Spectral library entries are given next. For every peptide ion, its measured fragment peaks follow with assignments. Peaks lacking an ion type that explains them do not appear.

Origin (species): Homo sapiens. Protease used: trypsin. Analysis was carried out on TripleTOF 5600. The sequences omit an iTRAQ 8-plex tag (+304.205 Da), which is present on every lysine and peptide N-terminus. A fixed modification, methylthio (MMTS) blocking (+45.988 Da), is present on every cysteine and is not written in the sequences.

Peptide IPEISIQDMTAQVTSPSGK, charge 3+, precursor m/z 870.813
173.0936 3 int. TA
185.0929 2 int. SP
200.1010 4 int. AQ
200.1393 3 int. QV-CO
227.1018 6 int. PE
228.1348 3 int. QV
244.0922 4 int. QD
329.1815 3 int. SIQ
340.1877 3 int. PEI
346.7178 4 y4++
390.2989 7 a1
418.2931 100 b1
451.3148 8 y1
508.3393 9 y2
545.3068 3 y8-H2O++
595.3702 5 y3
644.3938 7 b3
668.3554 3 int. PEISIQ
692.4236 41 y4
757.4761 9 b4
779.4464 11 y5
826.5009 7 b5-H2O
844.4966 5 b5
880.5020 27 y6
939.5844 3 b6-H2O
957.5884 4 b6
979.5806 8 y7
1085.6456 2 b7
1200.6807 3 b8
1331.7056 1 b9
Confidence in the match: very strong, 99%

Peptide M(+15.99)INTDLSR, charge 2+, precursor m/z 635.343
175.1177 10 y1
244.1395 2 y2-H2O
245.1211 5 y2-NH3
262.1553 2 y2
357.2212 3 y3-H2O
358.2044 3 y3-NH3
375.2365 27 y3
452.2394 5 b1
490.2553 3 y4
626.3430 1 precursor-H2O++
705.3607 5 y6
818.4341 8 y7
831.4523 8 b5-CH4SO
895.4346 3 b5
1269.6752 100 precursor
Confidence in the match: very strong, 99%

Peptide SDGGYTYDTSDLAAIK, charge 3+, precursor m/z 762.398
136.0772 43 Imm-Y
217.0826 15 int. DT
300.1551 4 int. DLA
304.1136 8 int. DTS
316.1488 6 int. SDL
380.1449 12 int. TYD
392.2501 9 b1
419.1427 6 int. DTSD
451.3154 100 y1
507.2745 19 b2
564.4042 43 y2
603.2990 4 b4-H2O
621.3145 20 b4
635.4327 50 y3
706.4829 32 y4
784.3841 27 b5
819.5645 6 y5
857.4355 4 a6
867.4028 14 b6-H2O
885.4374 24 b6
1020.4921 3 a7
1048.4951 12 b7
1163.5071 10 b8
1264.5610 9 b9
1466.6190 16 b11
Confidence in the match: very strong, 99%

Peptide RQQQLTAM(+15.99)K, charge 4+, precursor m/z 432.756
231.1568 8 b1++
305.2136 36 whole tag
451.3154 100 y1
461.3071 22 b1
530.3174 19 b6++
589.3708 8 b2
669.3897 8 y3
689.4364 9 a3
700.4114 8 b3-NH3
717.4302 23 b3
817.4963 67 a4
845.4904 99 b4
958.5666 35 b5
1041.6078 39 b6-H2O
1112.6475 18 b7-H2O
1130.6597 18 b7
Confidence in the match: very strong, 99%